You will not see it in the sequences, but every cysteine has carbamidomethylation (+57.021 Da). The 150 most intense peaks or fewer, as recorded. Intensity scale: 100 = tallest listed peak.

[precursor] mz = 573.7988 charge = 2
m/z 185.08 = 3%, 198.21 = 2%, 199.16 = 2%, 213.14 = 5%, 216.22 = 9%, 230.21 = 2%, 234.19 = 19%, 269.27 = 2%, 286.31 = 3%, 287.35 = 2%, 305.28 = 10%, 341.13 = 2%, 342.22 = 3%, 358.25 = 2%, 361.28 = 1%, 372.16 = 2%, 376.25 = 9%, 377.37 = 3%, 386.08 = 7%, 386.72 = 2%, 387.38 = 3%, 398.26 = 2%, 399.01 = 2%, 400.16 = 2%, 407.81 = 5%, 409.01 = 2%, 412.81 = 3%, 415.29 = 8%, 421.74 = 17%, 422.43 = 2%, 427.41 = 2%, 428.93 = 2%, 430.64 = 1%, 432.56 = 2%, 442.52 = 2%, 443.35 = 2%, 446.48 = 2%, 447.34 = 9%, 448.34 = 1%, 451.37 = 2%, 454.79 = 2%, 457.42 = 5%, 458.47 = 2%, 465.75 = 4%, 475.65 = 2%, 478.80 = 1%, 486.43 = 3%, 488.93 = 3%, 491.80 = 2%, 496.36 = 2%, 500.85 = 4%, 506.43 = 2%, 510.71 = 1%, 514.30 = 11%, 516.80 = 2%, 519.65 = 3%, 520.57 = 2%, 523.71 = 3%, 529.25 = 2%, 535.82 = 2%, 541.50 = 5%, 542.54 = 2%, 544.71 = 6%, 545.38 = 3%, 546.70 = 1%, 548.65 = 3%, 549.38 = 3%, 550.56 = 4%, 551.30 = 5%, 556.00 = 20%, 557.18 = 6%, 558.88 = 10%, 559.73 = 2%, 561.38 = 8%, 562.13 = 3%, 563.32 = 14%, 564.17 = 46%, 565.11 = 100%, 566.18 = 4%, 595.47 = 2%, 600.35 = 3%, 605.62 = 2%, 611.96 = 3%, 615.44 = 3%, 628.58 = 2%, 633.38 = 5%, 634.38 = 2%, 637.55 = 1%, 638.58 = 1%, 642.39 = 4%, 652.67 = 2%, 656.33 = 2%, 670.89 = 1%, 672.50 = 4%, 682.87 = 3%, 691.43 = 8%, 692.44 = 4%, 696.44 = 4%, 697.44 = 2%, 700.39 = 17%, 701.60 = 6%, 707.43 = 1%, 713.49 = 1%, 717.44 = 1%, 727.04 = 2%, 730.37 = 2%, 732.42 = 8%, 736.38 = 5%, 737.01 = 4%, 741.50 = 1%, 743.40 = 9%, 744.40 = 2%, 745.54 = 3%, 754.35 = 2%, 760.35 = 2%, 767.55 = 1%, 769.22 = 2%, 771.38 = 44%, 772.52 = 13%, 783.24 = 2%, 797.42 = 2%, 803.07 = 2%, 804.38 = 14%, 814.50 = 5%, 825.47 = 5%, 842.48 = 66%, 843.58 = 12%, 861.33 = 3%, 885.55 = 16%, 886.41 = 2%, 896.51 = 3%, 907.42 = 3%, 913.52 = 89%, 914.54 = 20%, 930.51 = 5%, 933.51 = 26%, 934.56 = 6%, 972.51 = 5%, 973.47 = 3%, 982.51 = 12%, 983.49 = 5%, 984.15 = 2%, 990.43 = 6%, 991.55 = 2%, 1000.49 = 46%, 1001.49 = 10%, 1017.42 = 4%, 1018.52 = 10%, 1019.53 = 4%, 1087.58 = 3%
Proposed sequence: REEVWAAASK
ID confidence: 0.99
Runners-up: none in contention
Monoisotopic mass: 1145.5829 Da
Mass error: +0.1 ppm
Bond coverage: 7 of 9
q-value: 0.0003
Measured neutral mass: 1145.583 Da
Residues whose order the peaks leave open: R1-E3
What each peak is: 216.22 y2-H2O, 234.19 y2, 305.28 y3, 376.25 y4, 415.29 b3, 421.74 b7++, 447.34 y5, 448.34 y5 isotope, 514.30 b4, 565.11 prec-H2O++, 615.44 y6-H2O, 633.38 y6, 634.38 y6 isotope, 700.39 b5, 732.42 y7, 743.40 a6, 771.38 b6, 772.52 b6 isotope, 825.47 b7-NH3, 842.48 b7, 843.58 b7 isotope, 885.55 a8, 896.51 b8-NH3, 913.52 b8, 914.54 b8 isotope, 982.51 b9-H2O, 1000.49 b9, 1001.49 b9 isotope

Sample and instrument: The sample analysed here came from Oryza sativa. Experimental condition: material: undifferentiated cultured cells; extract: tryptic digest. For digestion, trypsin was used. Instrument: LTQ Orbitrap. The fragment scans are low resolution (about ±0.5 m/z).